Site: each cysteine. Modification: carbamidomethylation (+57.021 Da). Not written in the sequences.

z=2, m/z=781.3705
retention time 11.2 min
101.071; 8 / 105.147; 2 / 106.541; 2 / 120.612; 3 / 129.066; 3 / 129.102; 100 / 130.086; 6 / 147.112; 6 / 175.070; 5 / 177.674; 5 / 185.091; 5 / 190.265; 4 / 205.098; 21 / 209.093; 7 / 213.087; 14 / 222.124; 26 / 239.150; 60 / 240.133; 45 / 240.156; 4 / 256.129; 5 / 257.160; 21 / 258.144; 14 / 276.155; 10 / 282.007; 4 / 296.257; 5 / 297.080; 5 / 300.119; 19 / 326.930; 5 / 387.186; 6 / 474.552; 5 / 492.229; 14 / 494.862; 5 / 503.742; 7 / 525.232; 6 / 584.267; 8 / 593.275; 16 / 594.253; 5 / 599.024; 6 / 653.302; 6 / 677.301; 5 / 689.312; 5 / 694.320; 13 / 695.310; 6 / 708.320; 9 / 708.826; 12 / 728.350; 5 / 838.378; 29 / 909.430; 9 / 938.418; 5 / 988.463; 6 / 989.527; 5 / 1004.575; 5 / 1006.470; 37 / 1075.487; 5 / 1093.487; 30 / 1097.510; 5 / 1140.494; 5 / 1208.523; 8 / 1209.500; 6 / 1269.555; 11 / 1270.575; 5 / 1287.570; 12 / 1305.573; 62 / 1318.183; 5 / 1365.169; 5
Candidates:
* KQPDSPAGSTTSEEK (almost certain, 99%)
PTMs: none; Monoisotopic mass: 1560.7267 Da; Backbone bonds with an ion: 11 of 14
Peak labels: y(1)-H2O at 129.102, y(13) at 1305.573, b(2)-H2O at 239.150, b(2)-NH3 at 240.133, y(10) at 1006.470, y(11) at 1093.487, y(8) at 838.378, b(2) at 257.160, internal PDS at 300.119, y(5) at 593.275, internal PD at 213.087, y(2)-H2O at 258.144, y(4) at 492.229, y(6) at 694.320, b(14)(2+) 13C at 708.826, y(13)-H2O at 1287.570, b(13)-NH3 at 1269.555, y(2) at 276.155, b(14)(2+) at 708.320, y(9) at 909.430, imm Q at 101.071, y(12) at 1208.523, y(10)(2+) at 503.742, y(10)-H2O at 988.463, y(13)(2+) at 653.302, internal PDSPAG at 525.232, y(3)-H2O at 387.186, y(1)-NH3 at 130.086, y(1) at 147.112, internal SP at 185.091, b(12)-NH3 at 1140.494, internal SPA at 256.129, y(6)-NH3 at 677.301, y(11)-H2O at 1075.487, internal AG at 129.066

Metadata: The fragmentation method was HCD. No biological sample was used; the peptides were synthesised.